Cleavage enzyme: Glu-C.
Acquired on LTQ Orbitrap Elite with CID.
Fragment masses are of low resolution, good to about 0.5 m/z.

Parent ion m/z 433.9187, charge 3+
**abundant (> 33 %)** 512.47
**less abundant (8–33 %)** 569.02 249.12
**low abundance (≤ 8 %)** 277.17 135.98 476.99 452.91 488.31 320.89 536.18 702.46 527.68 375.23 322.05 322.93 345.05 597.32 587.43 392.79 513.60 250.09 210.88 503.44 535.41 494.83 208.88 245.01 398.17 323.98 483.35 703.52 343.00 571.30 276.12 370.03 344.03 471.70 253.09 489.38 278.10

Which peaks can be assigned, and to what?
512.47: y(9)^2, 569.02: y(10)^2, 249.12: a(2), 277.17: b(2), 476.99: y(8)^2, 488.31: y(4), 702.46: y(6), 375.23: y(3), 587.43: y(5), 703.52: y(6) M+1, 489.38: y(4) M+1

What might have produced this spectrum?
  YLAIHDVLVRT (99%)

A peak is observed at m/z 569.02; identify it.
Ion y(10)^2 is the peak at m/z 569.02: the last 10 residues (LAIHDVLVRT), charge 2+.

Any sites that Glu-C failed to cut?
None were missed.

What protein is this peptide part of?
Imidazole glycerol phosphate synthase hisHF (his4, O94303), residues 531 to 541.

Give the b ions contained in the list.
b2.